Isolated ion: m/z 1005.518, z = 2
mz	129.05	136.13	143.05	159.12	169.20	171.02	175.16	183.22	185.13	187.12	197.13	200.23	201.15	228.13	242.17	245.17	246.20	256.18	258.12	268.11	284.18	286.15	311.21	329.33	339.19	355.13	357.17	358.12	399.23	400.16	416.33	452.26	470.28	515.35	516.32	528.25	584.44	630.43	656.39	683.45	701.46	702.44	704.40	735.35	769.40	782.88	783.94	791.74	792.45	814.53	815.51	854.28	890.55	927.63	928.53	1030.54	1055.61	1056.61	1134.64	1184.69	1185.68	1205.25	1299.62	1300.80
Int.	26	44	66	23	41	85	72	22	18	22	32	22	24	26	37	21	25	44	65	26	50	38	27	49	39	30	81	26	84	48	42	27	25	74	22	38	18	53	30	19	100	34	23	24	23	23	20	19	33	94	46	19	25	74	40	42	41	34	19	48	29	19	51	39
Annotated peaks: 175.16 = y1 +R; 416.33 = y4 +AAV; 515.35 = y5 +V; 630.43 = y6 +D; 701.46 = y7 +A; 814.53 = y8 +L; 927.63 = y9 +L; 1055.61 = y10 +Q; 528.25 = y10 2+; 1184.69 = y11 +E; 1299.62 = y12 +D; 171.02 = b2 +AV; 242.17 = b3 +A; 357.17 = b4 +D; 256.18 = y2-H2O; 339.19 = b4-H2O; 143.05 = a2; 683.45 = y7-H2O or a7; 159.12 = imm(W); 358.12 = b4 isotope; 516.32 = y5 isotope; 702.44 = y7 isotope; 815.51 = y8 isotope; 928.53 = y9 isotope; 1056.61 = y10 isotope; 1185.68 = y11 isotope; 1300.80 = y12 isotope
Possible sequences:
#1 AVADAPWDEQLLADVAAVR | near certain, 99%
PTMs: none | Formula: C89H140N24O29 | Monoisotopic mass: 2009.0218 Da | Share of listed intensity explained: 54% | Backbone bonds with an ion: 13 of 18 | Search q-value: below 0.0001 | Protein: Probable S-adenosylmethionine-dependent methyltransferase MSMEG_2350/MSMEI_2290 (MSMEG_2350, A0QUV5) | Residues: 212-230 | Species: Mycolicibacterium smegmatis | Precursor neutral mass: 2009.021 Da | Stretches of unproven order: A1-V2, A5-W7, A16-V18

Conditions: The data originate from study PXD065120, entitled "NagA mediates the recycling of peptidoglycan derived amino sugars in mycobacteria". Species: Mycolicibacterium smegmatis. Sample details: material: whole cells; medium: Middlebrook 7H9; time: mid-exponential phase (OD600 0.8); genotype: nagA deletion mutant. Cleavage enzyme: trypsin. Run on Orbitrap Fusion. Fragment m/z values are accurate only to about 0.5.